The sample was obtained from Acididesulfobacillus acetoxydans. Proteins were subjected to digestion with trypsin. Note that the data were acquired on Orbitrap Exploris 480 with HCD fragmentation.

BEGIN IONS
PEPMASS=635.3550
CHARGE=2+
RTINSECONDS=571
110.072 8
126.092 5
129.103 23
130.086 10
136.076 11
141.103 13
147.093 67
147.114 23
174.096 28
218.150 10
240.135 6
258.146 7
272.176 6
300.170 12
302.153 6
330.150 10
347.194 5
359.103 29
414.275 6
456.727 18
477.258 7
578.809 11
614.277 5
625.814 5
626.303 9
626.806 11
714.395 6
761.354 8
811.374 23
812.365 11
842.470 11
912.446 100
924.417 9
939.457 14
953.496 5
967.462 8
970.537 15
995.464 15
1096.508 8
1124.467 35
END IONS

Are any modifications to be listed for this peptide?
No modification to report.

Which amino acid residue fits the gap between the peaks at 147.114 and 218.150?
The gap is 71.036, which matches alanine (A), residue mass 71.037.

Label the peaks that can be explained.
147.114 y1, 218.150 y2, 414.275 y4, 842.470 y8, 970.537 y9, 578.809 y10++, 300.170 b2, 953.496 b8, 129.103 y1-H2O, 130.086 y1-NH3, 477.258 y9-NH3++, 272.176 a2

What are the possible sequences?
LWQKNDAPVAK
Estimated probability: 0.99

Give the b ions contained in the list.
b2 and b8.

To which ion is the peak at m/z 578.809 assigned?
The identity of the m/z 578.809 peak is y10++: the last 10 residues (WQKNDAPVAK), charge 2+.

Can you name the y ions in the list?
y1, y2, y4, y8, y9 and y10.